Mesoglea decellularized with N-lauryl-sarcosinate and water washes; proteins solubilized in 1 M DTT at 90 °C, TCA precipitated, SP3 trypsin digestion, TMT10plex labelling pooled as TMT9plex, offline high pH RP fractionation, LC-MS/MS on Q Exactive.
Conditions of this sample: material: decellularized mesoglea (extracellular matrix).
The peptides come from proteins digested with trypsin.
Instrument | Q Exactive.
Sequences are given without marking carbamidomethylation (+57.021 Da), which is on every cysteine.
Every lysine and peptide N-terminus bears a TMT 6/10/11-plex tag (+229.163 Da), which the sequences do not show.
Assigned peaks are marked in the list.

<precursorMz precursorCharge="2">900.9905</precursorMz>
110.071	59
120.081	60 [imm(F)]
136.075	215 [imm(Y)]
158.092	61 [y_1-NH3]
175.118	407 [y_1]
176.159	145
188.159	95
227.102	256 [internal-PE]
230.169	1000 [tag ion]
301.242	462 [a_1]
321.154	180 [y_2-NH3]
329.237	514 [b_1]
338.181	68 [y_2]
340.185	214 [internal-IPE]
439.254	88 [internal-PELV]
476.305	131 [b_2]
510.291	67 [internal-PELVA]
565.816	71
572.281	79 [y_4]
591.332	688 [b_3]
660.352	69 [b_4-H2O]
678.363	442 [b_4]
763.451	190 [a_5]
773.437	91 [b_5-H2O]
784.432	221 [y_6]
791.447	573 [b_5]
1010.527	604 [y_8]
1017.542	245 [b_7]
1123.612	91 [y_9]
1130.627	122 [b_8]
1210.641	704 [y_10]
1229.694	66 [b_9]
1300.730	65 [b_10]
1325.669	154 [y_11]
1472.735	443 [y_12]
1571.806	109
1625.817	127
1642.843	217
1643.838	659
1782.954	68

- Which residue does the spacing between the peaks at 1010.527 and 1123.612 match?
  Difference 113.085, in line with leucine or isoleucine (L/I) (residue mass 113.084).

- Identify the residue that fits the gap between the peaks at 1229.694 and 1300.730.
  Observed 71.036, residue mass 71.037, matched to alanine (A).

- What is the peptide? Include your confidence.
  VFDSIPELVAYYR
Posterior probability: 0.99
Other candidates: -

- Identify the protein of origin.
  Uncharacterized protein (NEMVEDRAFT_v1g248472, A7T185), residues 723 to 735.